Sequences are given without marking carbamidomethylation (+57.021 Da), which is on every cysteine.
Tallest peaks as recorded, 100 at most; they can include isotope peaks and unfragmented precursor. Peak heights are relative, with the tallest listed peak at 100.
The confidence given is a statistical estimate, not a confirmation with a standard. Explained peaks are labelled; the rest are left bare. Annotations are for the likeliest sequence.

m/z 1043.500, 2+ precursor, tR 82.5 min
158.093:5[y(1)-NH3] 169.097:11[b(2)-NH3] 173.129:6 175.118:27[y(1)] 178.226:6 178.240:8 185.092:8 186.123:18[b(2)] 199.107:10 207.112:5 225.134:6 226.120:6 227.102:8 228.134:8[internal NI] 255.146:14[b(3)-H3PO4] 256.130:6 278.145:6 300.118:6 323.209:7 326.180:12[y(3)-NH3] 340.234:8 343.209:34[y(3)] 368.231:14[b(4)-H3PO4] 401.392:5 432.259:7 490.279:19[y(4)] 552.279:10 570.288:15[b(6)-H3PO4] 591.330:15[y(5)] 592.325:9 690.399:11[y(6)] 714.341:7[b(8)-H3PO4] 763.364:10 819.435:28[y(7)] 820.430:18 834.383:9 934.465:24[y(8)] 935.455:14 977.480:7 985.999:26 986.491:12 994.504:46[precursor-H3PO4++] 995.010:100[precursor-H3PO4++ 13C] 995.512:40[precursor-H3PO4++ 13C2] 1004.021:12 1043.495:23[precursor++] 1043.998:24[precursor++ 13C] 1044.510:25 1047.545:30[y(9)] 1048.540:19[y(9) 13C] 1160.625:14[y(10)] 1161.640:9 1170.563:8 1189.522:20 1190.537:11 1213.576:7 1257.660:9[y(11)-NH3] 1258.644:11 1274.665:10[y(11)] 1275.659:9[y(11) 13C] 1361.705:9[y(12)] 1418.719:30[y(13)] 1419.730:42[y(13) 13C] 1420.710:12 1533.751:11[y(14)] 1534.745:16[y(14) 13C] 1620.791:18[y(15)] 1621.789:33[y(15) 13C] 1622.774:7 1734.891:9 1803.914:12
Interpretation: KGS(ph)ISDGSNILDEVTFPAR 85% / KGSIS(ph)DGSNILDEVTFPAR 10%
Modified residues: phosphorylation on S3
Elemental formula: C86H141N24O34P
Monoisotopic mass: 2084.9780 Da
Explained intensity: 67%
Bonds covered: 15 of 18
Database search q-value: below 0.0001
Protein: Membrane protein MLC1 (Mlc1, Q8VHK5)
Protein's organism: Mus musculus
Residues the ladder does not order: K1-G2, S3-I4, P17-A18

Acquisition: The sample is from Mus musculus. Conditions of this sample: strain: C57; material: sensorimotor cortex homogenate; treatment: alpha-synuclein preformed fibrils; time: 3 months post-injection; extract: phosphopeptide enrichment (PolyMAC). The protease here was trypsin. Precursors were fragmented using HCD; instrument: Orbitrap Fusion Lumos.